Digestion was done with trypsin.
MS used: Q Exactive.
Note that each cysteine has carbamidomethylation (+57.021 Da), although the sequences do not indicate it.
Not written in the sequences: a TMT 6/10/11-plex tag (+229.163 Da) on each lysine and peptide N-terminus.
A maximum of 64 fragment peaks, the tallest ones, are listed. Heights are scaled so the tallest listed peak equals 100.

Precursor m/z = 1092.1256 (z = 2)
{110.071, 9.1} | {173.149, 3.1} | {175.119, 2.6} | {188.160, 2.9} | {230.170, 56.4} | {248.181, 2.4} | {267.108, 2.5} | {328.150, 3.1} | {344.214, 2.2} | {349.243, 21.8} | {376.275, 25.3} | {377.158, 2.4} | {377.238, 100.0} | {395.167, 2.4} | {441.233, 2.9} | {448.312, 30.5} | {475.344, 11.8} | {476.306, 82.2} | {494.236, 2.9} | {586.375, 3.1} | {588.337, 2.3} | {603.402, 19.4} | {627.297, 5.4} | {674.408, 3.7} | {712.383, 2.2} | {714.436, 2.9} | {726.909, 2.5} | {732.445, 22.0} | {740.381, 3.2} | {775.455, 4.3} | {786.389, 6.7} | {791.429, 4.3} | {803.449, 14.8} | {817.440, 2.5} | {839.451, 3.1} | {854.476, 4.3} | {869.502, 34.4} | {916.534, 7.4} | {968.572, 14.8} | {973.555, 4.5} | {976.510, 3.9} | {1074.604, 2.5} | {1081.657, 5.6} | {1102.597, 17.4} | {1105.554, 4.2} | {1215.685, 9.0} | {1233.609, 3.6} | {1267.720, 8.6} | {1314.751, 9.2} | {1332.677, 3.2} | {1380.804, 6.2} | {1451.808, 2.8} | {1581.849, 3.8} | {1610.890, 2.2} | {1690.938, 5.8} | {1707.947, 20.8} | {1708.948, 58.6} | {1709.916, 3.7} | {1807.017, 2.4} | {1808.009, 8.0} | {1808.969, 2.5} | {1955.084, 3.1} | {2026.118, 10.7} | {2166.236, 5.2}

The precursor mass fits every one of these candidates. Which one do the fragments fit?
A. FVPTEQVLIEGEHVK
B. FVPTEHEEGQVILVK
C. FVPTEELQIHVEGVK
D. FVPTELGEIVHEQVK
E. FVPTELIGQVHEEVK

Final answer: D, FVPTELGEIVHEQVK.

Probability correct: 0.99
What each peak is: 110.071 immonium H, 230.170 intact tag, 267.108 internal HE, 328.150 internal PTE, 349.243 a1, 376.275 y1, 377.158 internal HEQ-H2O, 377.238 b1, 395.167 internal HEQ, 441.233 internal PTEL, 448.312 a2, 475.344 y2, 476.306 b2, 494.236 internal VHEQ, 586.375 y3-NH3, 603.402 y3, 627.297 internal PTELGE, 674.408 b4, 714.436 y4-H2O, 732.445 y4, 775.455 a5, 803.449 b5, 854.476 y13++, 869.502 y5, 916.534 b6, 968.572 y6, 973.555 b7, 1074.604 a8, 1081.657 y7, 1102.597 b8, 1215.685 b9, 1267.720 y9, 1314.751 b10, 1380.804 y10, 1451.808 b11, 1610.890 y12, 1707.947 y13, 1807.017 y14